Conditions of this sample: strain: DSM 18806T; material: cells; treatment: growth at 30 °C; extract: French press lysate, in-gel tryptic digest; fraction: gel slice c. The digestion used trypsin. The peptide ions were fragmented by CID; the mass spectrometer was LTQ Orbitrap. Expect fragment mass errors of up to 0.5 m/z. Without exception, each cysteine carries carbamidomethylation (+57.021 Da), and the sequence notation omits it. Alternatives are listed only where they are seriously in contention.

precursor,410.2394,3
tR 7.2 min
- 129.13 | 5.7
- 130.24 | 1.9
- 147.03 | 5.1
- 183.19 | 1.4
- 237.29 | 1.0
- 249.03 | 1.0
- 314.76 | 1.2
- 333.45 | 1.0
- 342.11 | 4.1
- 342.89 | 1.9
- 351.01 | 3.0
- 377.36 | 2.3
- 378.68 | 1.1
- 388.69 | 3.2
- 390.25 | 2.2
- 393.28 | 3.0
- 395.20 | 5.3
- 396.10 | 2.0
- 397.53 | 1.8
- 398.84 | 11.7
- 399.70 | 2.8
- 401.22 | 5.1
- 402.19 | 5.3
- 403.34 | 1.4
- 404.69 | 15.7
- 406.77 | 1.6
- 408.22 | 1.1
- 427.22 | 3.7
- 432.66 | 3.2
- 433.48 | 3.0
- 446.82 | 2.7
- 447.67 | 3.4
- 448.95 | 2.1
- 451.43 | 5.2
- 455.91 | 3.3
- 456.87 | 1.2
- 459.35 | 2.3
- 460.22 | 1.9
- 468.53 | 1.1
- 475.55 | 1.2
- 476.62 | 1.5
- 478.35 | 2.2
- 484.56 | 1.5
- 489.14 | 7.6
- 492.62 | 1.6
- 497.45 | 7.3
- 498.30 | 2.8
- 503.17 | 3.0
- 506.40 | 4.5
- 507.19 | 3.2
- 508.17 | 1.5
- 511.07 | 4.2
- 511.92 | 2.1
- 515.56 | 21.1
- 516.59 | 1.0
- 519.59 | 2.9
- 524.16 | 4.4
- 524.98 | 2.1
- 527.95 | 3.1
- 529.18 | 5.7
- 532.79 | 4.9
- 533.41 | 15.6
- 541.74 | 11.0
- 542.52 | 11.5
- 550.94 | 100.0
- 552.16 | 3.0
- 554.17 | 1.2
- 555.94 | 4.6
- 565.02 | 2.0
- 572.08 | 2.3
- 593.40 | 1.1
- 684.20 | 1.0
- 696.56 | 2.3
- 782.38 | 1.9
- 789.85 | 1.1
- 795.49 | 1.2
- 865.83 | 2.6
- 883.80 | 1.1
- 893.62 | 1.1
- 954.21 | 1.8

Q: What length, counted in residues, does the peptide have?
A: A total of 11 residues.

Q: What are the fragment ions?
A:
| m/z | ion |
|---|---|
| 147.03 | y1 +K |
| 451.43 | y8++ |
| 515.56 | y9++ +Q |
| 550.94 | y10++ +A |
| 455.91 | b8++ |
| 129.13 | y1-H2O |
| 398.84 | y7-H2O++ |
| 541.74 | b10++ or y10-H2O++ |

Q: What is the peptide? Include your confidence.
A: KAQSREPITAK - 99%